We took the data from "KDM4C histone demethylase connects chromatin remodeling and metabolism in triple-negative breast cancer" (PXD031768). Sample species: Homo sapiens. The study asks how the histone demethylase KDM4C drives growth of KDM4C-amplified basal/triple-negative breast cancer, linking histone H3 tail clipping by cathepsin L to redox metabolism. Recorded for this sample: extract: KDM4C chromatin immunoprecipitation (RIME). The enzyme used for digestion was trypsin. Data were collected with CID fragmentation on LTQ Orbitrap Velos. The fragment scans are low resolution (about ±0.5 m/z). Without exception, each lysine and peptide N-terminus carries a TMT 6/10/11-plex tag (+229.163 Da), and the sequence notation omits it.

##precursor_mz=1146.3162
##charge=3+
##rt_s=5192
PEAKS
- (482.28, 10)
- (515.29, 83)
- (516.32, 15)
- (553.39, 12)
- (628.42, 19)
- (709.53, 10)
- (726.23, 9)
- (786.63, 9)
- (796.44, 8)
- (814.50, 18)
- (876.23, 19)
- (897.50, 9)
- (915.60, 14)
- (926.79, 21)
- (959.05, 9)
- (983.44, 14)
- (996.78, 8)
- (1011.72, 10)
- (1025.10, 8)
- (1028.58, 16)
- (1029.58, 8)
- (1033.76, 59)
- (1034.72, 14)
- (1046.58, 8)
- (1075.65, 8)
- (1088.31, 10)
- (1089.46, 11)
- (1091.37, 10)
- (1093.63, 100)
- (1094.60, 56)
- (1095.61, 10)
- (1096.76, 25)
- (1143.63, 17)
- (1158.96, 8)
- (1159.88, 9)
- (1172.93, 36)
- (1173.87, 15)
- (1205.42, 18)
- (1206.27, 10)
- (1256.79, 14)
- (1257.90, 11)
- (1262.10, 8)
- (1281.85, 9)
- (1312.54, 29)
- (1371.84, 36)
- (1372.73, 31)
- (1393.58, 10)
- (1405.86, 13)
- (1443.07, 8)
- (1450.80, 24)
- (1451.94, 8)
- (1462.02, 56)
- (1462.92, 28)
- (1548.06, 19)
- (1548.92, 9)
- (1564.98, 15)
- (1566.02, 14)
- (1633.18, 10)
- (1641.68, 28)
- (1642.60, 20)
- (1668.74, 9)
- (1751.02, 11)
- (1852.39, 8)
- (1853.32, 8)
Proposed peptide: LGDLWTLDIDTLTWNKPSLSGVAPLPR, near certain
Molecular formula: C153[13C]8H256N36[15N]2O44
Calculated monoisotopic mass: 3435.9172 Da
Precursor error: +2.8 ppm
Matched intensity: 74%
Bond coverage: 20 of 26
Species: Homo sapiens
Interpreted peaks: [(482.28, "y4"), (515.29, "b3"), (516.32, "b3 iso1"), (553.39, "y5"), (628.42, "b4"), (709.53, "y7"), (726.23, "y12 2+"), (814.50, "b5"), (876.23, "y14 2+"), (897.50, "b6-H2O"), (915.60, "b6"), (926.79, "y15 2+"), (983.44, "y16 2+"), (996.78, "y10"), (1028.58, "b7"), (1029.58, "b7 iso1"), (1033.76, "y17 2+"), (1075.65, "y11-H2O"), (1091.37, "y18 2+"), (1093.63, "y11"), (1094.60, "y11 iso1"), (1143.63, "b8"), (1172.93, "b16 2+"), (1205.42, "y20 2+"), (1256.79, "b9"), (1257.90, "b9 iso1"), (1262.10, "y21 2+"), (1312.54, "y22 2+ or b19-H2O 2+"), (1371.84, "b10"), (1372.73, "b10 iso1"), (1393.58, "b21 2+"), (1443.07, "b22 2+"), (1450.80, "y12"), (1451.94, "y12 iso1"), (1462.02, "y24 2+"), (1548.06, "y26 2+"), (1564.98, "y13"), (1566.02, "y13 iso1"), (1751.02, "y14")]